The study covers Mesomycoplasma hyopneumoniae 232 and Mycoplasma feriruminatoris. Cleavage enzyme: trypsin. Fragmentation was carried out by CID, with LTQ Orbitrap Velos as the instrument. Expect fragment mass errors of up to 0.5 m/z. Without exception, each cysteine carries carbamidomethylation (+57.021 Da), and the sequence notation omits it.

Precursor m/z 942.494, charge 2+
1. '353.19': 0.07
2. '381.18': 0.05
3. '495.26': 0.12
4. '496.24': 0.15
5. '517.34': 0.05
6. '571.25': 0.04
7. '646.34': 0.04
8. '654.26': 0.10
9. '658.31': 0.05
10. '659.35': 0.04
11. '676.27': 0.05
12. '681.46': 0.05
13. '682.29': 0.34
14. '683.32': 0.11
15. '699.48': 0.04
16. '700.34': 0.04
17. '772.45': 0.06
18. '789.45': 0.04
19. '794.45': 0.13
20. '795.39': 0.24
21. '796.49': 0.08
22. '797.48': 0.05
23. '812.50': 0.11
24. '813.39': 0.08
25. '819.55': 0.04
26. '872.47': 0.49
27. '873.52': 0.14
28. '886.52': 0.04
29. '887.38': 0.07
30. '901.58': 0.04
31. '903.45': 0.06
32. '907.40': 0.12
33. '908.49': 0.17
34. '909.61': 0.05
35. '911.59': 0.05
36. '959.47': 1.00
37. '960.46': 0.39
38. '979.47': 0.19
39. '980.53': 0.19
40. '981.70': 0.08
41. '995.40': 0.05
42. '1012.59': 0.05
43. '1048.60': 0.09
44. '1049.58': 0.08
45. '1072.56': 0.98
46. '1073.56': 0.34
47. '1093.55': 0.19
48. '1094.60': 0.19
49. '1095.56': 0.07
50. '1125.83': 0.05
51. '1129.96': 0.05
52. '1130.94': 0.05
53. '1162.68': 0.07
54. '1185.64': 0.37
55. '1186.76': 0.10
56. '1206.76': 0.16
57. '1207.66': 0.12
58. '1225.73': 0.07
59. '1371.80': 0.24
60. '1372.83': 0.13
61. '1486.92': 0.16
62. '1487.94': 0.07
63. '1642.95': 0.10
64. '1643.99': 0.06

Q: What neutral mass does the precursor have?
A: A neutral mass of 1882.973 Da follows from (m/z − 1.00728) × 2.

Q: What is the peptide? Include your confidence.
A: QIGVDWIISPEEEAGIK
ID confidence: almost certain, 99%
Lower-ranked matches: -

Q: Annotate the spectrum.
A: 959.47 y9+; 1072.56 y10+; 872.47 y8+; 960.46 y9+ iso1; 1185.64 y11+; 682.29 b6-NH3+; 1073.56 y10+ iso1; 795.39 b7-NH3+; 1371.80 y12+; 908.49 b8-NH3+; 1486.92 y13+; 496.24 b5-NH3+; 873.52 y8+ iso1; 794.45 b7-H2O+; 1372.83 y12+ iso1; 495.26 b5-H2O+; 812.50 b7+; 683.32 b6-NH3+ iso1; 1186.76 y11+ iso1; 1642.95 y15+; 796.49 b7-NH3+ iso1; 1487.94 y13+ iso1; 1643.99 y15+ iso1; 909.61 b8-NH3+ iso1; 681.46 b6-H2O+; 517.34 y5+; 1012.59 b9+; 381.18 b4-NH3+; 646.34 y6+; 699.48 b6+

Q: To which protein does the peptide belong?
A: Potassium uptake protein (ktrA, Q5ZZZ4, Mesomycoplasma hyopneumoniae), residues 117 to 133.

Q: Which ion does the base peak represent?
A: Peak at m/z 959.47, assigned y9+: the last 9 residues (SPEEEAGIK), charge 1+.

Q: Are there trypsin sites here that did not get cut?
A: None.